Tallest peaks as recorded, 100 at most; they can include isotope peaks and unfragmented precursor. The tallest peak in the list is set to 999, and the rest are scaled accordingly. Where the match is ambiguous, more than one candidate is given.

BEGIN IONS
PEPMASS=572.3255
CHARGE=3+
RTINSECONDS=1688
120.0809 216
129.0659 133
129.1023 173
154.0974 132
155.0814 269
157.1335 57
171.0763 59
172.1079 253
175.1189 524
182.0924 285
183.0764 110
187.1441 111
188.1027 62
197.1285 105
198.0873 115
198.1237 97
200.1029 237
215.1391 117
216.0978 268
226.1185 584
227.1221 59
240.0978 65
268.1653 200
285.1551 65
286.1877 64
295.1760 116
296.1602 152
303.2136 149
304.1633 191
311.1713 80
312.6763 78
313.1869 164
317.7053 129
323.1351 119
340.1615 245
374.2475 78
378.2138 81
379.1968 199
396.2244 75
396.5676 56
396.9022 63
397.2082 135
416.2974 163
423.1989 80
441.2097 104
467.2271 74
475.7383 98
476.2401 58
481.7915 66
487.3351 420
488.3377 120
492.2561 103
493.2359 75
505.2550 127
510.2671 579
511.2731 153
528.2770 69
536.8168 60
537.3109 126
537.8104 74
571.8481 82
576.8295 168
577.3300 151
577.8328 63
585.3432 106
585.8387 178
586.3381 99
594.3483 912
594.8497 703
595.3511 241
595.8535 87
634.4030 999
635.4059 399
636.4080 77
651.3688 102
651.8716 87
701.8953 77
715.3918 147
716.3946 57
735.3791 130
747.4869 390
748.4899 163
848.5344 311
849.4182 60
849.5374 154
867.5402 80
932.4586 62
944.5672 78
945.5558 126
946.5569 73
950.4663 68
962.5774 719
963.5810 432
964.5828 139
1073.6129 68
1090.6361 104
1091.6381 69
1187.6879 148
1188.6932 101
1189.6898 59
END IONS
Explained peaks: y1 = 175.1189, y2 = 303.2136, y3 = 416.2974, y4 = 487.3351, y5 = 634.4030, y5^2 = 317.7053, y6 = 747.4869, y6^2 = 374.2475, y7 = 848.5344, y8 = 962.5774, y8^2 = 481.7915, y9 = 1090.6361, y10 = 1187.6879, y10^2 = 594.3483, y11^2 = 651.3688, y12^2 = 701.8953, b2 = 200.1029, b3 = 313.1869, b5 = 528.2770, y2-NH3 = 286.1877, y8-H2O = 944.5672, y8-NH3 = 945.5558, y9-NH3 = 1073.6129, y9-H2O^2 = 536.8168, y9-NH3^2 = 537.3109, y10-H2O^2 = 585.3432, y10-NH3^2 = 585.8387, b2-H2O = 182.0924, b2-NH3 = 183.0764, b3-H2O = 295.1760, b3-NH3 = 296.1602, b4-H2O = 396.2244, b4-NH3 = 397.2082, b5-H2O = 510.2671, b7-H2O = 735.3791, b8-H2O = 849.4182, b9-H2O = 950.4663, a2 = 172.1079, internal-IT-CO = 187.1441, internal-TN-CO = 188.1027, internal-IT-H2O = 197.1285, internal-TN-H2O = 198.0873, internal-PQ-CO = 198.1237, internal-IT = 215.1391, internal-TN = 216.0978, internal-PQ = 226.1185, internal-NPQ = 340.1615, internal-TNPQ = 441.2097, F immonium = 120.0809, internal-PQ 13C = 227.1221, y4 13C = 488.3377, b5-H2O 13C = 511.2731, y9-NH3^2 13C = 537.8104, y10-NH3^2 13C = 586.3381, y10^2 13C = 594.8497, y10^2 13C2 = 595.3511, y10^2 13C3 = 595.8535, y5 13C = 635.4059, y5 13C2 = 636.4080, y11^2 13C = 651.8716, y6 13C = 748.4899, y7 13C = 849.5374, y8-NH3 13C = 946.5569, y8 13C = 963.5810, y8 13C2 = 964.5828, y9 13C = 1091.6381, y10 13C = 1188.6932, y10 13C2 = 1189.6898
Leading candidate: QAITNPQNTLFAIKR, confident
Modified residues: none
Formula: C76H127N23O22
Monoisotopic mass: 1713.9526 Da
Mass error: +1.2 ppm
Intensity explained: 80%
Bond coverage: 13 of 14
From protein: Chaperone protein DnaK (dnaK, B6EKA1)
Location: 56-70
Organism: Aliivibrio salmonicida
Observed mass: 1713.955 Da
Stretches of unproven order: Q1-A2

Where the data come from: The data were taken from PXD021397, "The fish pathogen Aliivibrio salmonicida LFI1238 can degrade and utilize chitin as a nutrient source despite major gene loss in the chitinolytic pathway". Material from Aliivibrio salmonicida LFI1238 was analysed. Peptides were produced with trypsin as the protease. The spectra come from Q Exactive, and fragmentation was by HCD.